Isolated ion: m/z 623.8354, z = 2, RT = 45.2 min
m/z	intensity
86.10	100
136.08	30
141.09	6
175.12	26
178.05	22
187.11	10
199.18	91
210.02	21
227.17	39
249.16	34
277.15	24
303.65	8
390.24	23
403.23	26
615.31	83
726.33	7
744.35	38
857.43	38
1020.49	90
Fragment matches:
- y1 +R, 175.12
- y3 +LD, 403.23
- y5 +PD, 615.31
- y6 +E, 744.35
- y7 +L, 857.43
- y8 +Y, 1020.49
- b2 +LI, 227.17
- b3 +Y, 390.24
- a2, 199.18
- int IY-CO, 249.16
- int IY, 277.15
- L/I immonium, 86.10
- Y immonium, 136.08
What it could be:
  LIYLEPDLDR, 0.99
PTMs: none | Elemental formula: C57H91N13O18 | Calculated monoisotopic mass: 1245.6605 Da | Precursor error: -3.4 ppm | Explained intensity: 90% | Bonds covered: 6 of 9 | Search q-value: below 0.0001 | Protein: Cation diffusion facilitator family transporter (RAM_41155, A0A9R0P5F8) | Protein's organism: Amycolatopsis mediterranei | Neutral mass: 1245.656 Da | Order not fixed by the main ion series: P6-D7, L8-D9

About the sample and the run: Sample origin: Amycolatopsis mediterranei S699. The sample: material: cells. enzyme=trypsin. Run on Q Exactive.